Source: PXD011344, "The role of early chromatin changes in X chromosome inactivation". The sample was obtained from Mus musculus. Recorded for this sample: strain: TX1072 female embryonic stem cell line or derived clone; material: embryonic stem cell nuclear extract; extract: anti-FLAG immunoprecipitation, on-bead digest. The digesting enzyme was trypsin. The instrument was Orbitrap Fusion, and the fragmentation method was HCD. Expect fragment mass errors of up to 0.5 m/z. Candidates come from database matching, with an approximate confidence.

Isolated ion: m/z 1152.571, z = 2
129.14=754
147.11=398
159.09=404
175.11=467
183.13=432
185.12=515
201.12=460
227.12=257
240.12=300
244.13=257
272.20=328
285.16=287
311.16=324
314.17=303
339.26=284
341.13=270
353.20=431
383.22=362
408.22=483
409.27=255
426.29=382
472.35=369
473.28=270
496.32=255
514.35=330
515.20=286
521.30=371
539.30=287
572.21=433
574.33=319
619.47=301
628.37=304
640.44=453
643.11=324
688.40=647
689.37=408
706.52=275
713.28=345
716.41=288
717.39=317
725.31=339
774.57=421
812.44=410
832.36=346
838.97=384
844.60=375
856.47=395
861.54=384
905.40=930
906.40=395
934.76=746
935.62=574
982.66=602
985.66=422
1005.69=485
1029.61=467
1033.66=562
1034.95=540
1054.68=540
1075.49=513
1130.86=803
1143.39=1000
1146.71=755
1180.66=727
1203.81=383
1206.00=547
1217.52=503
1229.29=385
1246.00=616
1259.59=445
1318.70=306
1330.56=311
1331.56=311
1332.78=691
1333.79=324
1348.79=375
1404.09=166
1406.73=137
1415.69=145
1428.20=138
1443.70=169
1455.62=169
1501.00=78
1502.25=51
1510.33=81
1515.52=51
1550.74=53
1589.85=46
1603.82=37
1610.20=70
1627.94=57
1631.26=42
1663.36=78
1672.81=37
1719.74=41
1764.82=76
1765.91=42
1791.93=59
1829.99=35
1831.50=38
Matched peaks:
147.11	y1
619.47	y5
861.54	y7
1075.49	y9
1203.81	y10
1332.78	y11
1719.74	y14
201.12	b2
314.17	b3
514.35	b5
713.28	b7
844.60	b8
1330.56	b12
1443.70	b13
129.14	y1-H2O
183.13	b2-H2O
383.22	b4-H2O
496.32	b5-H2O
1415.69	a13
1143.39	precursor-H2O^2+
1331.56	b12 iso1
1333.79	y11 iso1
Rank 1: EALSLAQMQEQTLQ[Deamidated]LEQQSK
Match confidence: 80%
Alternatives: EALSLAQMQEQTLQLEQQ[Deamidated]SK (prob. 5%); EALSLAQMQEQTLQLEQ[Deamidated]QSK (prob. 5%)
The doubt is over which residue is modified.
Organism: Mus musculus | Neutral mass: 2303.127 Da